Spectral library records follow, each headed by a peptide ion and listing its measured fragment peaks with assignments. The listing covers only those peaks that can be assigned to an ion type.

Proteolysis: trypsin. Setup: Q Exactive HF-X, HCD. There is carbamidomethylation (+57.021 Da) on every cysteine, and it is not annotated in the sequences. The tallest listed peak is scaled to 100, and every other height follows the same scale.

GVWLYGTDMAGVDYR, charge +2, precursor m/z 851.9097
{129.1043, 9.95} a2 | {136.0774, 6.93} imm. Y | {157.0992, 5.39} b2 | {159.0939, 100.00} imm. W | {175.1213, 7.40} y1 | {272.1795, 19.78} int. WL-CO
{300.1743, 13.81} int. WL | {338.1866, 59.08} y2 | {343.1810, 80.71} b3 | {428.2724, 7.58} a4 | {453.2149, 8.81} y3 | {456.2670, 20.29} b4
{591.3376, 4.72} a5 | {609.3090, 13.33} y5 | {619.3334, 6.01} b5 | {680.3456, 9.51} y6 | {811.3874, 18.93} y7 | {926.4141, 12.83} y8
{1027.4620, 12.19} y9 | {1066.4747, 5.30} y10-H2O | {1084.4868, 70.90} y10 | {1229.5439, 6.20} y11-H2O | {1247.5526, 65.97} y11 | {1360.6362, 16.93} y12
P(correct): 0.99